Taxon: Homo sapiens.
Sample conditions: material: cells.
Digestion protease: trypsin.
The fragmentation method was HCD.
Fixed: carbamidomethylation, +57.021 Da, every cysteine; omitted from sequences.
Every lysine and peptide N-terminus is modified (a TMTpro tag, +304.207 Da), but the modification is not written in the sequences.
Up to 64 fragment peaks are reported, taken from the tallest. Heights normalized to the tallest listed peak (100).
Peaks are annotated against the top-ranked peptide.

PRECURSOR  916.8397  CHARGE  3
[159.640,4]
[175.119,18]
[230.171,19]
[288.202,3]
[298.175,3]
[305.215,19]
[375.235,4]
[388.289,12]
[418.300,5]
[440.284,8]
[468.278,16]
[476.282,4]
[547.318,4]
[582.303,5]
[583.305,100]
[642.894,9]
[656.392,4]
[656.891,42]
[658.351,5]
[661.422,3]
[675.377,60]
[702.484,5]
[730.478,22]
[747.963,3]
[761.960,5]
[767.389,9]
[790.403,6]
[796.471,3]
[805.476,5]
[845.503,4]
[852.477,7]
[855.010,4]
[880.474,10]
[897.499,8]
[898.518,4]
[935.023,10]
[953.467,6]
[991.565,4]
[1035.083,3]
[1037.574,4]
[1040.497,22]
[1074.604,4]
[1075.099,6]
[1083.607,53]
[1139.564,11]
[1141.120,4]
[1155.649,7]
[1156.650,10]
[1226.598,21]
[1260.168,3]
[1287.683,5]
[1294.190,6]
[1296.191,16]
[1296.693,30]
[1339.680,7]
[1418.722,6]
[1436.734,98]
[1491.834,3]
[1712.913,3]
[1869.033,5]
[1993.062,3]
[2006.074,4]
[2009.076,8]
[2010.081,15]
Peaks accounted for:
y1 +R	175.12
y2 +L	288.20
y3 +S	375.24
y4 +T	476.28
y5 +A	547.32
y6 +Q	675.38
y7 +D	790.40
y8 +Y	953.47
y9 +S	1040.50
y10 +V	1139.56
y11 +S	1226.60
y12 +L	1339.68
y13 +P	1436.73
y14 +K	1869.03
y14 2+	935.02
y15 2+ +L	991.57
y16 2+ +S	1035.08
y17 2+ +P	1083.61
y18 2+ +D	1141.12
b1 +Y	468.28
b2 +D	583.31
b4 +PS	767.39
b5 +L	880.47
b6 2+ +K	656.89
b8 2+ +PL	761.96
b9 2+ +S	805.48
b10 2+ +V	855.01
b11 2+ +S	898.52
b13 2+ +YD	1037.57
y6-NH3	658.35
y13-H2O	1418.72
y17-H2O 2+	1074.60
y17-NH3 2+	1075.10
b9-H2O 2+	796.47
a1	440.28
a5	852.48
internal-PSL	298.18
internal-PSLK	730.48
cleaved tag	305.22
Leading candidate: YDPSLKPLSVSYDQATSLR
Match confidence: confident
Modified residues: only the fixed ones | Chemical formula: C111[13C]14H200N26[15N]4O38 | Monoisotopic mass: 2747.4991 Da | Share of listed intensity explained: 76% | Protein: Carbonic anhydrase 2 (CA2, P00918) | Taxon: Homo sapiens | Stretches of unproven order: none